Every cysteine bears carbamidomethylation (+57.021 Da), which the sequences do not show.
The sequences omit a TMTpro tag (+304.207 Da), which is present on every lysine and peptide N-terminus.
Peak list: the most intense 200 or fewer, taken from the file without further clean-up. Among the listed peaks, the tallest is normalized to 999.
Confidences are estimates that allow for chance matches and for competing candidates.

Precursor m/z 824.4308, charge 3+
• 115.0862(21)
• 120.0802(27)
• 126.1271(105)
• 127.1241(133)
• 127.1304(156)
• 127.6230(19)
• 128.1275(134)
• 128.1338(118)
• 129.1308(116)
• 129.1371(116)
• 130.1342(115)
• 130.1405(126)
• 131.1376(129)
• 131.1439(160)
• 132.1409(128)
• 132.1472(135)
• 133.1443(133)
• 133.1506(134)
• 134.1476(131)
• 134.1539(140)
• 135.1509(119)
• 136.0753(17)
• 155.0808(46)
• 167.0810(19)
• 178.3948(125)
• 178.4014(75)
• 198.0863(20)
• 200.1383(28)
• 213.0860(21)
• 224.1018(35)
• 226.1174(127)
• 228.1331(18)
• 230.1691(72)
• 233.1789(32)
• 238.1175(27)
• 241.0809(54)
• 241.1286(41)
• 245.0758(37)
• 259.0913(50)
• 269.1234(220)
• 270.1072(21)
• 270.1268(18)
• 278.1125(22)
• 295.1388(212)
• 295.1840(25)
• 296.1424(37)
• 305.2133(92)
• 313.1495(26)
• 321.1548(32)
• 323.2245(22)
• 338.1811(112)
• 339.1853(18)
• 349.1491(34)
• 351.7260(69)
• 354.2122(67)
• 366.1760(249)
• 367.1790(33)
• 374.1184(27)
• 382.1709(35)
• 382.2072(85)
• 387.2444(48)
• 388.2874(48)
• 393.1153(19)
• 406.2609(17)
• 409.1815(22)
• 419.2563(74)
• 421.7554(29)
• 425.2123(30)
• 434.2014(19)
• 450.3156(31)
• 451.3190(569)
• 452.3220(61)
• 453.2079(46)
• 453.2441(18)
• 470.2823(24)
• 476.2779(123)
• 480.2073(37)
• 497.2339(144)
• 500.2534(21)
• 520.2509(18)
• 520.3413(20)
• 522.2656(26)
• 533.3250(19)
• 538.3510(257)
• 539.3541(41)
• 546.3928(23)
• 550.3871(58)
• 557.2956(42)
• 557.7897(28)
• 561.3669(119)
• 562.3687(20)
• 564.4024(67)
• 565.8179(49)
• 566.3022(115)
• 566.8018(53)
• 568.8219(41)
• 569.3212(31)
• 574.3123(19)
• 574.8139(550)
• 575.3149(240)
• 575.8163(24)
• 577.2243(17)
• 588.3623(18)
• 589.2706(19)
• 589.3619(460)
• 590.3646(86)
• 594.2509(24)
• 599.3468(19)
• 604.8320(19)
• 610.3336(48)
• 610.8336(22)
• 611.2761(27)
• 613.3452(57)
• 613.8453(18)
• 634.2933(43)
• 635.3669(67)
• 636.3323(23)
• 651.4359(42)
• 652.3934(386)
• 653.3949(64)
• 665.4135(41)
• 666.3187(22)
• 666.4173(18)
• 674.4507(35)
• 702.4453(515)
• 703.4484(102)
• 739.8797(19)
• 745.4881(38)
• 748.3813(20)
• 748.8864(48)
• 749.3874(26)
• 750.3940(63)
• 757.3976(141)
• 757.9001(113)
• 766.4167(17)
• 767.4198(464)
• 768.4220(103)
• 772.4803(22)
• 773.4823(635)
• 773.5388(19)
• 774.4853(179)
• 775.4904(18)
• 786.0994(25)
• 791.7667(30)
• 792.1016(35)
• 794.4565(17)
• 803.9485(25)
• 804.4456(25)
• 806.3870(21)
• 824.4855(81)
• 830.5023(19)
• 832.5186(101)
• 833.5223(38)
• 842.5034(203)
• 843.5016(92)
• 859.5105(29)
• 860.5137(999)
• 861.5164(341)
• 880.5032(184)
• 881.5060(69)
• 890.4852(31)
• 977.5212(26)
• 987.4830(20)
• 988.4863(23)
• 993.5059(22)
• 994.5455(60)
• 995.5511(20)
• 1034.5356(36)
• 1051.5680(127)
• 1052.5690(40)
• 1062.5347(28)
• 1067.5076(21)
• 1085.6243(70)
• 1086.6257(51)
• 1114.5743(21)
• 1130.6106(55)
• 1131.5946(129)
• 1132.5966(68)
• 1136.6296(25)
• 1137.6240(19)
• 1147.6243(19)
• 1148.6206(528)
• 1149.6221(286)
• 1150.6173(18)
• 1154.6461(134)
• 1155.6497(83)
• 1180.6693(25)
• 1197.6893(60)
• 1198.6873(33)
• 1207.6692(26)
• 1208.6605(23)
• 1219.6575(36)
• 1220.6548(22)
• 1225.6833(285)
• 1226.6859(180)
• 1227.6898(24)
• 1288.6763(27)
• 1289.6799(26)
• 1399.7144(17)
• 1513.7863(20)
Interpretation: NGILASPQS[Phospho]APGNLDNSK (prob. 95%)
PTMs: phosphorylation on S9 | Precursor error: -0.3 ppm | Order not shown by the fragments: P7-Q8
Annotated peaks:
- 451.32: y1
- 538.35: y2
- 652.39: y3
- 767.42: y4
- 880.50: y5
- 994.55: y6
- 1051.57: y7
- 1148.62: y8
- 574.81: y8(2+)
- 1219.66: y9
- 610.33: y9(2+)
- 806.39: y12(2+)
- 419.26: b1
- 476.28: b2
- 589.36: b3
- 702.45: b4
- 773.48: b5
- 860.51: b6
- 1085.62: b8
- 520.34: y2-H2O
- 635.37: y3-NH3
- 750.39: y4-NH3
- 977.52: y6-NH3
- 1034.54: y7-NH3
- 1130.61: y8-H2O
- 1131.59: y8-NH3
- 566.30: y8-NH3(2+)
- 1288.68: y10-H3PO4
- 1513.79: y12-H3PO4
- 757.40: y12-H3PO4(2+)
- 842.50: b6-H2O
- 1154.65: b9-H3PO4
- 1225.68: b10-H3PO4
- 561.37: a3
- 674.45: a4
- 745.49: a5
- 832.52: a6
- 791.77: precursor-H3PO4(3+)
- 155.08: int(PG)
- 200.14: int(NL-CO)
- 226.12: int(PQ)
- 228.13: int(NL)
- 269.12: int(PGN)
- 295.14: int(SPQ-H2O)
- 313.15: int(SPQ)
- 382.21: int(PGNL)
- 393.12: int(PQS[Phospho])
- 497.23: int(PGNLD)
- 611.28: int(PGNLDN)
- 305.21: intact tag
- 126.13: reporter ion
- 127.12: reporter ion
- 127.13: reporter ion
- 128.13: reporter ion
- 128.13: reporter ion
- 129.13: reporter ion
- 129.14: reporter ion
- 130.13: reporter ion
- 130.14: reporter ion
- 131.14: reporter ion
- 131.14: reporter ion
- 132.14: reporter ion
- 132.15: reporter ion
- 133.14: reporter ion
- 133.15: reporter ion
- 134.15: reporter ion
- 134.15: reporter ion
- 135.15: reporter ion
- 270.13: int(PGN)+i
- 296.14: int(SPQ-H2O)+i
- 452.32: y1+i
- 539.35: y2+i
- 562.37: a3+i
- 566.80: y8-NH3(2+)+i
- 575.31: y8(2+)+i
- 575.82: y8(2+)+2i
- 590.36: b3+i
- 610.83: y9(2+)+i
- 653.39: y3+i
- 703.45: b4+i
- 757.90: y12-H3PO4(2+)+i
- 768.42: y4+i
- 774.49: b5+i
- 775.49: b5+2i
- 792.10: precursor-H3PO4(3+)+i
- 833.52: a6+i
- 843.50: b6-H2O+i
- 861.52: b6+i
- 881.51: y5+i
- 995.55: y6+i
- 1052.57: y7+i
- 1086.63: b8+i
- 1132.60: y8-NH3+i
- 1149.62: y8+i
- 1150.62: y8+2i
- 1155.65: b9-H3PO4+i
- 1220.65: y9+i
- 1226.69: b10-H3PO4+i
- 1227.69: b10-H3PO4+2i
- 1289.68: y10-H3PO4+i

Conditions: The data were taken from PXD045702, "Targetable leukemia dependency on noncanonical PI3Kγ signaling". The biological source of the sample is Homo sapiens. Sample conditions: extract: phosphopeptide enrichment (Fe-NTA). The proteins had been digested by trypsin. Setup: Orbitrap Fusion Lumos, HCD.